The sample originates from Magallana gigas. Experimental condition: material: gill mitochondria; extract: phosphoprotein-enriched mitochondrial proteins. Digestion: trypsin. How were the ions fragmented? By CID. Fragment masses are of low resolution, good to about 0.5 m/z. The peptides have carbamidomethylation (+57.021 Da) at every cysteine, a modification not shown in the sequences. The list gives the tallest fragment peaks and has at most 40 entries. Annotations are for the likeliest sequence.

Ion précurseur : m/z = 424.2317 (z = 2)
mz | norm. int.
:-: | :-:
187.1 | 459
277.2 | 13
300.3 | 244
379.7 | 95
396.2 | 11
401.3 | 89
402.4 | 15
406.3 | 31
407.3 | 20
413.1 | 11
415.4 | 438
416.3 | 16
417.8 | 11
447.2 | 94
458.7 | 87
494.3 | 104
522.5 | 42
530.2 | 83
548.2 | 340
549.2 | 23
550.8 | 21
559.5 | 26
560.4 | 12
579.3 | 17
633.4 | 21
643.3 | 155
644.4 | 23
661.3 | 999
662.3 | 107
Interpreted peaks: y2 187.1, y4 401.3, b4 447.2, b6 661.3, b6-H2O 643.3, a6 633.4, y3 or b3 300.3, b5-H2O or y5-H2O 530.2, y5 or b5 548.2, precursor-H2O++ 415.4, y4 isotope 402.4, b6-H2O isotope 644.4, b6 isotope 662.3
Peptide call: IGEFTLPA
Probability correct: 0.99
Other possibilities: -
Mods: none
Chemical formula: C40H62N8O12
Precursor mass error: +0.2 ppm
Backbone bonds with an ion: 2 of 7
Precursor neutral mass: 846.449 Da